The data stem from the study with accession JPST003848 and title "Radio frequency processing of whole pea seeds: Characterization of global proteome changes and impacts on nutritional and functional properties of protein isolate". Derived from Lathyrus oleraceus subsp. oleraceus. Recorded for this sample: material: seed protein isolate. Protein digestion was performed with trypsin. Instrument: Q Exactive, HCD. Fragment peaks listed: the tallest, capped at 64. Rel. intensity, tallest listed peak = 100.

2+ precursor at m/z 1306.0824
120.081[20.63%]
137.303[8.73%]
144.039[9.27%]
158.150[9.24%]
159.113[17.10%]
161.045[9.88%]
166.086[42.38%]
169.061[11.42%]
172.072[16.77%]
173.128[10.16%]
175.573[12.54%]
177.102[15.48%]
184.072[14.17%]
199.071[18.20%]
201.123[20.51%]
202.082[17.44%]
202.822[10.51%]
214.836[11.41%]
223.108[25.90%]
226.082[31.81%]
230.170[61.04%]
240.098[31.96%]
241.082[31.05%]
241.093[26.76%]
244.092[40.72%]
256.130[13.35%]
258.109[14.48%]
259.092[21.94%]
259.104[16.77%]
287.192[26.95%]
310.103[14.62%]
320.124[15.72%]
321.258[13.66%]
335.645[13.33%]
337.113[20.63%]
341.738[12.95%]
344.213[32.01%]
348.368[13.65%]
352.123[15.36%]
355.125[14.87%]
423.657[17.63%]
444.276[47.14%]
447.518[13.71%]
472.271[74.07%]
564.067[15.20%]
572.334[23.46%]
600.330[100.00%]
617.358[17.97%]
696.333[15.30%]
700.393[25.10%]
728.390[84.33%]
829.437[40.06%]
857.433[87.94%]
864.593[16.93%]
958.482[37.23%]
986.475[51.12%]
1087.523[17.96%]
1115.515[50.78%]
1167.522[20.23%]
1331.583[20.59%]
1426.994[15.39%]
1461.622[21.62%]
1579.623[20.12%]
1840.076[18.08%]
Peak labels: 166.086 is y1; 223.108 is y2; 287.192 is b1; 344.213 is b2; 472.271 is b3; 600.330 is b4; 728.390 is b5; 857.433 is b6; 986.475 is b7; 1115.515 is b8; 1331.583 is b10; 444.276 is a3; 572.334 is a4; 700.393 is a5; 829.437 is a6; 958.482 is a7; 1087.523 is a8; 172.072 is GN internal; 173.128 is LS-CO internal; 184.072 is NS-H2O internal; 201.123 is LS internal; 202.082 is NS internal; 226.082 is NE-H2O internal; 240.098 is QE-H2O internal; 241.082 is EE-H2O internal; 241.093 is GNS-H2O internal; 244.092 is NE internal; 258.109 is QE internal; 259.092 is EE internal; 259.104 is GNS internal; 120.081 is F immonium; 230.170 is whole tag
Top candidate: [TMT6plex]-GGQQQEEESEEQNEGNSVLSGF [99%]
Modified residues: a TMT 6/10/11-plex tag on the N-terminus
Chemical formula: C103[13C]4H164N29[15N]O46
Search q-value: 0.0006
Precursor neutral mass: 2610.150 Da
Termini: one end was not made by the enzyme
Stretches of unproven order: S9-E10, E11-S20